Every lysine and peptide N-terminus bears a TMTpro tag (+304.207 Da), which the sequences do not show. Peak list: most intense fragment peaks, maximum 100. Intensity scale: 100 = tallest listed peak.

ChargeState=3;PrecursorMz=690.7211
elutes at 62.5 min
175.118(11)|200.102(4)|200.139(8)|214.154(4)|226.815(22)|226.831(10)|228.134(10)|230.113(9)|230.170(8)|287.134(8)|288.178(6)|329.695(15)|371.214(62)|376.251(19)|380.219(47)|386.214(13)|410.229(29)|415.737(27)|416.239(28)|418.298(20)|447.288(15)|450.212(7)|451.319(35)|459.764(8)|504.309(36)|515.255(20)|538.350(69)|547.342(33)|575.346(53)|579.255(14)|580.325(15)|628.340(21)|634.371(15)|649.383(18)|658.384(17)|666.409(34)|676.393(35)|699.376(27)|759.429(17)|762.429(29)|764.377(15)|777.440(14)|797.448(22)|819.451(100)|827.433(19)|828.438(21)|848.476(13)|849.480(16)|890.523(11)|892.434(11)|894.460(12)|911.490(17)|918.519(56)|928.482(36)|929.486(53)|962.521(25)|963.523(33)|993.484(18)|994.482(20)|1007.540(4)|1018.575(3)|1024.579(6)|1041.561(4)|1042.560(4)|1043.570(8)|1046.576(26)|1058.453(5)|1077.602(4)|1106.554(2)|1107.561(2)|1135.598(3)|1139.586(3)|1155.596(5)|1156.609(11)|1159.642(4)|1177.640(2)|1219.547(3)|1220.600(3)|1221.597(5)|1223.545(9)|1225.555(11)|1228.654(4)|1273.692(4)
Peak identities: 451.319 (y(1)); 538.350 (y(2)); 666.409 (y(3)); 797.448 (y(4)); 911.490 (y(5)); 1024.579 (y(6)); 418.298 (b(1)); 547.342 (b(2)); 634.371 (b(3)); 762.429 (b(4)); 819.451 (b(5)); 918.519 (b(6)); 1046.576 (b(7)); 1273.692 (b(9)); 649.383 (y(3)-NH3); 894.460 (y(5)-NH3); 1007.540 (y(6)-NH3); 1135.598 (y(7)-NH3); 890.523 (a(6))
Best hit: IESQGVQLNMQSK
P(correct): 99%
Other contenders: none
Precursor mass error: -1.0 ppm | Matched intensity: 34% | Backbone bonds with an ion: 12 of 12 | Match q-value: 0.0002 | Protein: histidine kinase (Bd3359, Q6MI20) | Residues: 461-473 | Taxon: Bdellovibrio bacteriovorus | Neutral mass: 2069.141 Da
Likely interfering peptide: AAGATTANITQAIEQM[Oxidation]R [z=3] - 175.118 (y(1)); 447.288 (b(2)); 450.212 (y(3)); 504.309 (b(3)); 575.346 (b(4)); 579.255 (y(4)); 676.393 (b(5)); 777.440 (b(6)); 848.476 (b(7)); 962.521 (b(8))

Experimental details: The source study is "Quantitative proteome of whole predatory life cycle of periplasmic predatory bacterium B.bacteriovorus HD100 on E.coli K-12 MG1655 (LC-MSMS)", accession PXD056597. Source species: Bdellovibrio bacteriovorus HD100. The protease here was trypsin. The mass spectrometer used for acquisition was Orbitrap Fusion Lumos.